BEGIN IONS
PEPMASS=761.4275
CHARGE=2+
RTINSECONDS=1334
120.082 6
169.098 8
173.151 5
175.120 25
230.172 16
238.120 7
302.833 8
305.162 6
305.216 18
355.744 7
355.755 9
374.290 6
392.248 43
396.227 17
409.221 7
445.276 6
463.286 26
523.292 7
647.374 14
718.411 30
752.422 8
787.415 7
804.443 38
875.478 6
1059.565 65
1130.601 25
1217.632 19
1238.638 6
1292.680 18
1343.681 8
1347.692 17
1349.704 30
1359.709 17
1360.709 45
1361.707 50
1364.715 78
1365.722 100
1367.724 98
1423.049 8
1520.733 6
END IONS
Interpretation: (+304.21)-SAPSAPAVQSFR, confident, 99%
Modifications: a TMTpro tag on the N-terminus; Chemical formula: C61[13C]7H109N17[15N]2O20; Theoretical neutral mass: 1520.8272 Da; Error: +8.7 ppm; Explained intensity: 39%; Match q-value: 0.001; Measured neutral mass: 1520.840 Da; Residues whose order the peaks leave open: P3-S4, P6-Q9, S10-F11
What each peak is: immonium F 120.082 | y1 175.120 | y2-NH3 305.162 | tag ion 305.216 | b1 392.248 | int(PAVQ) 396.227 | y3 409.221 | b2-H2O 445.276 | b2 463.286 | int(PSAPAV) 523.292 | b4 647.374 | b5 718.411 | prec-H2O(2+) 752.422 | y7-NH3 787.415 | y7 804.443 | y8 875.478 | y10 1059.565 | y11 1130.601

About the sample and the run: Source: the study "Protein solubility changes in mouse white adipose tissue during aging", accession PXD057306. Source organism: Mus musculus. Sample conditions: run type: fraction series; material: white adipose tissue; fraction: basic pH reverse phase fraction 26. The proteins were cleaved with trypsin. Spectra were acquired by HCD fragmentation; the instrument was Q Exactive HF.